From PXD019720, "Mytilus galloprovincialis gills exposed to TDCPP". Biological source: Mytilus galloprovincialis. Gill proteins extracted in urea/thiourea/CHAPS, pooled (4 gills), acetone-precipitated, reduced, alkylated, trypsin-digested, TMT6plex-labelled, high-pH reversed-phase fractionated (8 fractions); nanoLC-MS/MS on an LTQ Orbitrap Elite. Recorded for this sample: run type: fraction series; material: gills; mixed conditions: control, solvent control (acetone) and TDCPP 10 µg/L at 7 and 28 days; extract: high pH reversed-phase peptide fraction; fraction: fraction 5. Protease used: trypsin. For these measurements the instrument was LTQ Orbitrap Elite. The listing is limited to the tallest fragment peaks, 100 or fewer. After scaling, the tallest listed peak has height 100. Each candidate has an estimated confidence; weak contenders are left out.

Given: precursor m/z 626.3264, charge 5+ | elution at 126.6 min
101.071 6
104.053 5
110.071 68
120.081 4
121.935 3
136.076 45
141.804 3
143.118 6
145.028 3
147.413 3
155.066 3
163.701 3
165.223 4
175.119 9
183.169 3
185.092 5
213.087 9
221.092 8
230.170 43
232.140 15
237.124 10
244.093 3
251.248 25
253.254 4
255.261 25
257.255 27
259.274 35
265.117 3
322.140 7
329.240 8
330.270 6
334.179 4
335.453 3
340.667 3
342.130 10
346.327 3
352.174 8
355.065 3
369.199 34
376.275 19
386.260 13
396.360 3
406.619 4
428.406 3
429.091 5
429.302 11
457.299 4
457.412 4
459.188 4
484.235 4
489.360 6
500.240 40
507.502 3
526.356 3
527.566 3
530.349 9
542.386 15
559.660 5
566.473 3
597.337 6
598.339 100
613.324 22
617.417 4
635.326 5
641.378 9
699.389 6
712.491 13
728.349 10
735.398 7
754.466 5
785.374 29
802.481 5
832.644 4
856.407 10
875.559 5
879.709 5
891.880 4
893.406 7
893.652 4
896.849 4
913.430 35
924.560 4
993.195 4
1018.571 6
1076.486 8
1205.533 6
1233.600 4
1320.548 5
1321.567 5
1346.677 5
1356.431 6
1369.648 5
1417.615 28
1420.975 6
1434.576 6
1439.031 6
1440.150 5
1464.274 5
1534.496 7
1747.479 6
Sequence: [+229.1629]-VGPDHTYGILAK[+229.1629]PDEYGAGDLMHGR, near certain
Mods: a TMT 6/10/11-plex tag on the N-terminus and a TMT 6/10/11-plex tag on K12
Elemental formula: C133[13C]8H217N35[15N]2O41S
Theoretical neutral mass: 3126.5962 Da
Mass error: -0.2 ppm
Matched intensity: 61%
Bond coverage: 16 of 24
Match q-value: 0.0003
Measured neutral mass: 3126.596 Da
Peak assignments:
| m/z | ion |
|---|---|
| 104.053 | imm. M |
| 110.071 | imm. H |
| 136.076 | imm. Y |
| 175.119 | y1 |
| 185.092 | int PD-CO |
| 213.087 | int PD |
| 221.092 | int YG |
| 230.170 | cleaved tag |
| 232.140 | y2 |
| 237.124 | int TY-CO |
| 244.093 | int AGD |
| 265.117 | int TY |
| 322.140 | int TYG |
| 329.240 | b1 |
| 342.130 | int PDE |
| 352.174 | y3-NH3 |
| 369.199 | y3 |
| 386.260 | b2 |
| 429.302 | int AK[+229.1629] |
| 500.240 | y4 |
| 526.356 | int AK[+229.1629]P |
| 542.386 | int LAK[+229.1629] |
| 598.339 | b4 |
| 613.324 | y5 |
| 641.378 | int AK[+229.1629]PD |
| 699.389 | int K[+229.1629]PDE |
| 728.349 | y6 |
| 735.398 | b5 |
| 785.374 | y7 |
| 856.407 | y8 |
| 913.430 | y9 |
| 1076.486 | y10 |
| 1205.533 | y11 |
| 1417.615 | y13 |